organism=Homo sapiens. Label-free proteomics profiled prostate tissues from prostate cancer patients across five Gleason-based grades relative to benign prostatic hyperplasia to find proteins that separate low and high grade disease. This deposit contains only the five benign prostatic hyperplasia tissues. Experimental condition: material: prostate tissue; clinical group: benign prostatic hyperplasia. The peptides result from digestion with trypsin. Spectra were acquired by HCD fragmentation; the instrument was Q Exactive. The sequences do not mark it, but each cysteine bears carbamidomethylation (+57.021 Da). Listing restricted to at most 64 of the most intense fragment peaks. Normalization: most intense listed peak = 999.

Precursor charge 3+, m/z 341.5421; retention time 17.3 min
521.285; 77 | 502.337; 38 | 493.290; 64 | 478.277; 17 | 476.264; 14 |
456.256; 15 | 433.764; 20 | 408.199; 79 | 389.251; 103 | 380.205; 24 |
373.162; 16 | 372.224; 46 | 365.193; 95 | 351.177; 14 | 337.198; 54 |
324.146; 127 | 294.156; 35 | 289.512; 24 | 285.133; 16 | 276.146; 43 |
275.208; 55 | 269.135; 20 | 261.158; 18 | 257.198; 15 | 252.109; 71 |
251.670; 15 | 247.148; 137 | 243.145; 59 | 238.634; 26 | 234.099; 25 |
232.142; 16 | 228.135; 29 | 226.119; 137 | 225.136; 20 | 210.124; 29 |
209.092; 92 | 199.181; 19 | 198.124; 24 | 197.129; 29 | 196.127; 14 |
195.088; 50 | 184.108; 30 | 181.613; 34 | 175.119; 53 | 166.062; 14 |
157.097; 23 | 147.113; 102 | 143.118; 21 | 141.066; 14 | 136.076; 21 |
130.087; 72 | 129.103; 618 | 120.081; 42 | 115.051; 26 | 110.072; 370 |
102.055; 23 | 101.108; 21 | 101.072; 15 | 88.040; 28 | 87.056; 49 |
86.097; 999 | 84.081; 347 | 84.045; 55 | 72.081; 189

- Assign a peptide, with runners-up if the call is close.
  GVHGGLINKK
ID confidence: confident, 99%

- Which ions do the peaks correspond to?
  Imm-V 72.08, Imm-K-NH3 84.08, Imm-L/I 86.10, Imm-N 87.06, Imm-K 101.11, Imm-H 110.07, GG internal 115.05, a2 129.10, y1-NH3 130.09, y1 147.11, b2 157.10, HG internal 195.09, IN internal 228.14, NK internal 243.15, y4^2+ 251.67, HGG internal 252.11, y2-H2O 257.20, y2 275.21, b3-H2O 276.15, y8^3+ 289.51, b3 294.16, b4 351.18, HGGL internal 365.19, y3-NH3 372.22, a5 380.21, y3 389.25, b5 408.20, y8^2+ 433.76, a6 493.29, y4 502.34, b6 521.29